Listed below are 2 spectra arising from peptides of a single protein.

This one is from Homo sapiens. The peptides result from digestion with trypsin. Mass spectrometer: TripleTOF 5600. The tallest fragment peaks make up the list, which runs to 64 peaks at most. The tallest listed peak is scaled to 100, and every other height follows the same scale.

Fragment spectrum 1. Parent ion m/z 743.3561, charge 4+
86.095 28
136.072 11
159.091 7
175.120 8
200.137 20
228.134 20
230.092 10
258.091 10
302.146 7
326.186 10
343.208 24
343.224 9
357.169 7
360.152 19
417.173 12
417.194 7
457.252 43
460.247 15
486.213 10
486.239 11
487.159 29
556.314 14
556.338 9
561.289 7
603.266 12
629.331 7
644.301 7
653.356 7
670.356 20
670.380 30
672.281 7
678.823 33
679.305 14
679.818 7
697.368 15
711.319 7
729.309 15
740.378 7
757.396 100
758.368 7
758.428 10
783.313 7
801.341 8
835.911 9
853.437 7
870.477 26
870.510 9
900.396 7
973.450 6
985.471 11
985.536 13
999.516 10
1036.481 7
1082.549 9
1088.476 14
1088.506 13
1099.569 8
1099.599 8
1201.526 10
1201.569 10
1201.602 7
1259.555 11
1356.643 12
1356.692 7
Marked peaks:
86.10: imm L/I
159.09: imm W
175.12: y1
200.14: a2
228.13: b2
258.09: internal PC(cam)
326.19: y3-NH3
343.21: y3
457.25: y4
486.21: b4
487.16: internal PC(cam)ND
556.31: y5
670.36: y6
678.82: y12 2+
711.32: b6-H2O
729.31: b6
740.38: y7-NH3
757.40: y7
835.91: y16 2+
853.44: y8-NH3
870.48: y8
973.45: b8
1088.48: b9
1099.57: y10
1201.57: b10
1259.56: y11
1356.64: y12
Top candidate: NIEEWGPFDLVIGGSPC(cam)NDLSNVNPAR (very strong, 99%)

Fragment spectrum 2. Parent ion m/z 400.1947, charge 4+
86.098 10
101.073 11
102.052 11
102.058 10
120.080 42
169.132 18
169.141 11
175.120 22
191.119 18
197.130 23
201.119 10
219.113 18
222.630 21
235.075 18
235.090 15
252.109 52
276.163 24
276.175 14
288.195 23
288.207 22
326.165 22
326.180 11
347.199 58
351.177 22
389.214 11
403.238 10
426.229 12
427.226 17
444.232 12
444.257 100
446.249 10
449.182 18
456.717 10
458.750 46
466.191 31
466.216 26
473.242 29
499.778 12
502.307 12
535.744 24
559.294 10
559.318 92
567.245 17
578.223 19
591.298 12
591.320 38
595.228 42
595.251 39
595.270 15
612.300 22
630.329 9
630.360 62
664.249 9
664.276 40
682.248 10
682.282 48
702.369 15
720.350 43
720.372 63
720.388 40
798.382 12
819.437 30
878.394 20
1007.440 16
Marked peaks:
120.08: imm F
169.13: internal PV-CO
175.12: y1
197.13: internal PV
222.63: y4 2+
252.11: b2
276.16: y2
347.20: y3
351.18: b3
427.23: y4-NH3
444.26: y4
449.18: b4-NH3
458.75: y8 2+
473.24: internal PVEF
578.22: b5-NH3
591.32: y5
595.25: b5
664.28: b6-H2O
682.28: b6
702.37: y6-H2O
720.37: y6
819.44: y7
878.39: b8
1007.44: b9
Top candidate: NHVDESPVEFPATR (very strong, 99%)

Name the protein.
DNA (cytosine-5)-methyltransferase 3B (DNMT3B, Q9UBC3).

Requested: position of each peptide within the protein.
NHVDESPVEFPATR (131-144), NIEEWGPFDLVIGGSPCNDLSNVNPAR (635-661).

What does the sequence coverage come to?
41 of 853 residues; coverage 5%.